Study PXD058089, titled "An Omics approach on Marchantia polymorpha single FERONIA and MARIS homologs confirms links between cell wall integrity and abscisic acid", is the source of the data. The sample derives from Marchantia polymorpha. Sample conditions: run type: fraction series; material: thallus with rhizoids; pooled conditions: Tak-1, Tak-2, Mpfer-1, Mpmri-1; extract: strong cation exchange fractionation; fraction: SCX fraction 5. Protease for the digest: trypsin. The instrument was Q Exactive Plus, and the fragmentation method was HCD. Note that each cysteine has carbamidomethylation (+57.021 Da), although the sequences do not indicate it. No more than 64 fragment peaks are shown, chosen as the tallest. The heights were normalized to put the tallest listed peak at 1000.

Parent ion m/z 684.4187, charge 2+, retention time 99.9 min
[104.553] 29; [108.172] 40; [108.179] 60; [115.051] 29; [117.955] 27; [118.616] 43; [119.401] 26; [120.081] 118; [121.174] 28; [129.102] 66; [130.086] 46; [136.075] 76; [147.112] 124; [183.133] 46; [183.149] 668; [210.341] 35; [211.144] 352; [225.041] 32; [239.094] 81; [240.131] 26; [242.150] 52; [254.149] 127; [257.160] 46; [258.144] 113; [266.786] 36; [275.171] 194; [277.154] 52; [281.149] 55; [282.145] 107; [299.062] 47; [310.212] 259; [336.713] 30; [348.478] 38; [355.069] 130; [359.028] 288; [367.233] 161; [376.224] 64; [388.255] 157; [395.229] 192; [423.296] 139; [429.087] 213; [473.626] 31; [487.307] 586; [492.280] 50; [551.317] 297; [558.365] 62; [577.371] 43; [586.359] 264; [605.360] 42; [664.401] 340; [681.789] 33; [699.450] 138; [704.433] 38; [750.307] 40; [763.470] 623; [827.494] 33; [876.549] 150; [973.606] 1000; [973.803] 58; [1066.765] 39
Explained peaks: 147.112 -> y(1)+ +K | 275.171 -> y(2)+ +Q | 388.255 -> y(3)+ +I | 551.317 -> y(4)+ +Y | 664.401 -> y(5)+ +L | 763.470 -> y(6)+ +V | 876.549 -> y(7)+ +I | 973.606 -> y(8)+ +P | 487.307 -> y(8)++ | 282.145 -> b(3)+ +(pyro)-QGI | 395.229 -> b(4)+ +L | 492.280 -> b(5)+ +P | 605.360 -> b(6)+ +I | 704.433 -> b(7)+ +V | 129.102 -> y(1)-H2O+ | 130.086 -> y(1)-NH3+ | 257.160 -> y(2)-H2O+ | 258.144 -> y(2)-NH3+ | 254.149 -> a(3)+ | 367.233 -> a(4)+ | 577.371 -> a(6)+ | 183.149 -> int. LP-CO | 211.144 -> int. LP | 242.150 -> int. IQ | 277.154 -> int. LY | 310.212 -> int. PIV | 376.224 -> int. VLY | 423.296 -> int. LPIV | 586.359 -> int. PIVLY | 136.075 -> Imm-Y
ID: (pyro)-QGILPIVLYIQK - very strong, 99%
PTMs: cyclisation to pyroglutamate on the N-terminus
Calculated monoisotopic mass: 1366.8224 Da
Mass error: +0.3 ppm
Explained intensity: 77%
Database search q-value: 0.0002
Protein: W2 domain-containing protein (Mp_1g04800, A0AAF6ALK0)
Protein positions: 101-112
Taxon: Marchantia polymorpha
Order taken from the database: Q1-I3